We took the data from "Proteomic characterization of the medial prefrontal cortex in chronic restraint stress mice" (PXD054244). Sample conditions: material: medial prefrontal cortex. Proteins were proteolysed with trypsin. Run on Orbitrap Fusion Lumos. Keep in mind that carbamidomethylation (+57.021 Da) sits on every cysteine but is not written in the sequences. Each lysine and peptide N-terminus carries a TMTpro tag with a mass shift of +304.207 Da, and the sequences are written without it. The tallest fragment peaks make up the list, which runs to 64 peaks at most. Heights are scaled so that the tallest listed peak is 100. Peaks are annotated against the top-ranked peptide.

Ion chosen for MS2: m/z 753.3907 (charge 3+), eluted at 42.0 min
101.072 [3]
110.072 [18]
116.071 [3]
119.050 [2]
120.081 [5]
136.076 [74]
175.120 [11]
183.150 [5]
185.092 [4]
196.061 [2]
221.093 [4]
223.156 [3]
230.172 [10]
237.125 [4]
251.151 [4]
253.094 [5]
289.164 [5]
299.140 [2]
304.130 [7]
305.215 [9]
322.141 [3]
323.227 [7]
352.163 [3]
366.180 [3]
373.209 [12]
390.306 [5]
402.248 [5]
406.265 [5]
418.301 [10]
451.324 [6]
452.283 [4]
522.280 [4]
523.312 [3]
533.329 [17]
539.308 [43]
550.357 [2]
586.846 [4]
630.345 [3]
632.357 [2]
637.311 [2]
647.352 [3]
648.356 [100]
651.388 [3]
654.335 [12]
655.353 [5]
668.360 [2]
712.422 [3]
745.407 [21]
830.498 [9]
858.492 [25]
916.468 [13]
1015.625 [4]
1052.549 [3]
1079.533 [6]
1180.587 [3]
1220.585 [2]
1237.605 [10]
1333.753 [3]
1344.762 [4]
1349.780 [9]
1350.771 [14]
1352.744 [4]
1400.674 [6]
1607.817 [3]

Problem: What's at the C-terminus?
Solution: It is arginine (R).

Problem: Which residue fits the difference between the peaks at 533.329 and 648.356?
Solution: For a gap of 115.027, the match is aspartate (D), with residue mass 115.027.

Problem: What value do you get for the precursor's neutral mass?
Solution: 2257.150 Da, the result of (m/z minus 1.00728) times 3.

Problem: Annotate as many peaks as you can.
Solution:
b3	648.356
Imm-Y	136.076
y4	539.308
b5	858.492
b4	745.407
Imm-H	110.072
b2	533.329
y7	916.468
y5	654.335
y1	175.120
b1	418.301
y10	1237.605
a5	830.498
whole tag	305.215
int(YGT-H2O)	304.130
y11	1400.674
y8	1079.533
y3	402.248
int(DH)	253.094
y2	289.164
a1	390.306
y4-NH3	522.280
int(YG)	221.093
int(HI)	251.151
int(VDH)	352.163
b3-H2O	630.345
y9	1180.587
int(HI-CO)	223.156
int(YGT)	322.141
int(DHI)	366.180
y5-NH3	637.311
y10-NH3	1220.585

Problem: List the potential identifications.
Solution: IDDPIYGTYYVDHINR [near certain]

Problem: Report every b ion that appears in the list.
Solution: b1, b2, b3, b4 and b5.

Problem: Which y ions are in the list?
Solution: y1, y2, y3, y4, y5, y7, y8, y9, y10 and y11.

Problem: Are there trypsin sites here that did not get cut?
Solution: None.

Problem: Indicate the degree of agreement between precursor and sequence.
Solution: +7.2 ppm, based on a calculated m/z of 753.3853.